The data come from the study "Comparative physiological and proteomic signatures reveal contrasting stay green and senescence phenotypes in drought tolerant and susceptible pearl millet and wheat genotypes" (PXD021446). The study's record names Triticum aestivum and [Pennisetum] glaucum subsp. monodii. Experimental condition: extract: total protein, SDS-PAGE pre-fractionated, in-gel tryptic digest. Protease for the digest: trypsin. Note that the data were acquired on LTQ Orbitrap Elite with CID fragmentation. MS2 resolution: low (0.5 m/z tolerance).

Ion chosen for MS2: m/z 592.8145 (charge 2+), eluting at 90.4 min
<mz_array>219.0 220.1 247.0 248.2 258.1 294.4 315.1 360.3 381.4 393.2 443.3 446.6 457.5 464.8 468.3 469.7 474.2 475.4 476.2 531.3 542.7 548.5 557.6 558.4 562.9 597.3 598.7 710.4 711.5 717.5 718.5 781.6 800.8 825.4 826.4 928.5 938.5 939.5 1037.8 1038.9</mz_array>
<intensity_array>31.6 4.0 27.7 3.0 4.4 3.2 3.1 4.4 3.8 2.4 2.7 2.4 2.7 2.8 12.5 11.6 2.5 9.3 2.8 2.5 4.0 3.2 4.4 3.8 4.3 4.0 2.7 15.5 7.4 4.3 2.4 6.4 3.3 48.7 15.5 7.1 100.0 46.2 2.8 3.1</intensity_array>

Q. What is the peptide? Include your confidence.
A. FVIDIESSFK (prob. 99%)

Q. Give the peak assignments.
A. 247.0 = b2 | 360.3 = b3 | 381.4 = y3 | 468.3 = y4 | 469.7 = y8++ | 475.4 = b4 | 476.2 = b4 isotope | 597.3 = y5 | 710.4 = y6 | 711.5 = y6 isotope | 717.5 = b6 | 718.5 = b6 isotope | 825.4 = y7 | 826.4 = y7 isotope | 938.5 = y8 | 939.5 = y8 isotope

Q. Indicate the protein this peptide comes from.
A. cinnamyl-alcohol dehydrogenase (CAD-D5, A0A3B6H1R2, Triticum aestivum), residues 355 to 364; it is shared, with other genes numbering 2.

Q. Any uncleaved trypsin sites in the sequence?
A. Count: 0.